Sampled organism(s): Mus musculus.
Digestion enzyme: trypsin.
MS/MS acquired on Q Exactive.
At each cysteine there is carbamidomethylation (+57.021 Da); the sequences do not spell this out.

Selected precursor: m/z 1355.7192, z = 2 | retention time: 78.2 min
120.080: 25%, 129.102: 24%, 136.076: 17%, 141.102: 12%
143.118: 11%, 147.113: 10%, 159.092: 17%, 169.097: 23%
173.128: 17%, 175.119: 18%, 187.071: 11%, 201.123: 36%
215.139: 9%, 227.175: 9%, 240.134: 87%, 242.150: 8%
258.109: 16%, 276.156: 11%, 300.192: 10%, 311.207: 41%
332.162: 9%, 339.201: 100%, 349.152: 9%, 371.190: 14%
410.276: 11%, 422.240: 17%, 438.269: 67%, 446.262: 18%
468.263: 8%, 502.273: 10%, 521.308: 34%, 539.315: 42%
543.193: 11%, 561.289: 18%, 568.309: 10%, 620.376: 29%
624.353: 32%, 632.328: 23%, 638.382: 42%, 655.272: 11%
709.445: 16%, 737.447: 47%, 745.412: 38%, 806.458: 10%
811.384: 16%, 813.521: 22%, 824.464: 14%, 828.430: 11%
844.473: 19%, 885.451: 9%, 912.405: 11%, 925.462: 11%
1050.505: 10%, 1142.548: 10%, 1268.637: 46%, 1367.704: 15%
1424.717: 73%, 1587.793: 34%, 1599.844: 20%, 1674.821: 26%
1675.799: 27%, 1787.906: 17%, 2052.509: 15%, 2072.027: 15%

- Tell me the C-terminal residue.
  K, lysine.

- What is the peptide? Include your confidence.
  SLVPAAVVWLSYGVSSSYVLADAIDK [0.99]

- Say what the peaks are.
  y1 +K 147.113, y4 +AID 446.262, y5 +D 561.289, y6 +A 632.328, y7 +L 745.412, y8 +V 844.473, y12 1268.637, y13 +V 1367.704, y14 +G 1424.717, y15 +Y 1587.793, y16 +S 1674.821, y17 +L 1787.906, b2 +SL 201.123, b3 +V 300.192, b6 +PAA 539.315, b7 +V 638.382, b8 +V 737.447, y1-H2O 129.102, y17-H2O++ 885.451, b6-H2O 521.308, b7-H2O 620.376, a2 173.128, internal-PA-CO 141.102, internal-PA 169.097, internal-AD 187.071, internal-PAA 240.134, internal-AAV 242.150, internal-ADA 258.109, internal-VPAA 339.201, internal-LADA 371.190, internal-PAAVV 438.269, internal-PAAVVW 624.353, imm(Y) 136.076, imm(W) 159.092

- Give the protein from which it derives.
  Mitochondrial fission process protein 1 (Mtfp1, Q9CRB8), residues 34 to 59.